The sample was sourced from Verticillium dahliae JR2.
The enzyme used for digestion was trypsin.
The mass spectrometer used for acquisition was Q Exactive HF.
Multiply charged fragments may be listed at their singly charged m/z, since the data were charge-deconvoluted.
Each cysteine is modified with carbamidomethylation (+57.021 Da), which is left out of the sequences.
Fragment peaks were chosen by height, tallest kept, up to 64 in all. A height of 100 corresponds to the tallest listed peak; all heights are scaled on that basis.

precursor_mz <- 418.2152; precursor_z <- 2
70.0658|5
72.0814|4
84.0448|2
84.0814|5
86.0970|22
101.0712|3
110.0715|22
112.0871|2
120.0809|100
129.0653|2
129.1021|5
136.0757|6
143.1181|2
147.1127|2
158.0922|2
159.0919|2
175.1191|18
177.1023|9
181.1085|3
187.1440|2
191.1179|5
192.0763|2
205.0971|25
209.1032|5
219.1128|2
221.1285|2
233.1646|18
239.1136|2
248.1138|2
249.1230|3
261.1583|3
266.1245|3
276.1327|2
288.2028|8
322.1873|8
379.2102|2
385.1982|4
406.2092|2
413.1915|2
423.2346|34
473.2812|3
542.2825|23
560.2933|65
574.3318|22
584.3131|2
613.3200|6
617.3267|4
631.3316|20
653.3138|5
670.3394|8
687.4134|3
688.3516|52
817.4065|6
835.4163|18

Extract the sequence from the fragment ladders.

The uncharged mass of the precursor at m/z 418.2152 (2+) is 834.416 Da.

In the y series, reading runs from the C-terminus and begins at water plus a proton (19.018):
y1 175.1191: +156.1013 = R
y2 322.1873: +147.0682 = F
y3 423.2346: +101.0473 = T
y4 560.2933: +137.0587 = H
y5 631.3316: +71.0383 = A
y6 688.3516: +57.0200 = G
MH+ - last y ion: 147.07 = F

b series, read from the N-terminus, beginning at a proton (1.007):
b2 205.0971: +204.0898 = a gap consistent with F + G
b3 276.1327: +71.0356 = A
b4 413.1915: +137.0588 = H
Last b -> MH+ - H2O (whole peptide): 404.22 = a gap that this step does not resolve

Matched to FGAHTFR, 834.414 Da calc.

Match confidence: very high
Fragment matches: [(175.1191, "y1"), (322.1873, "y2"), (423.2346, "y3"), (560.2933, "y4"), (631.3316, "y5"), (688.3516, "y6"), (205.0971, "b2"), (276.1327, "b3"), (413.1915, "b4"), (158.0922, "y1-NH3"), (406.2092, "y3-NH3"), (542.2825, "y4-H2O"), (613.3200, "y5-H2O"), (670.3394, "y6-H2O"), (177.1023, "a2"), (385.1982, "a4"), (835.4163, "p"), (101.0712, "internal GA-CO"), (129.0653, "internal GA"), (181.1085, "internal AH-CO"), (209.1032, "internal AH"), (221.1285, "internal TF-CO"), (239.1136, "internal HT"), (249.1230, "internal TF"), (266.1245, "internal GAH"), (110.0715, "immonium H"), (112.0871, "immonium R-NH3"), (120.0809, "immonium F")]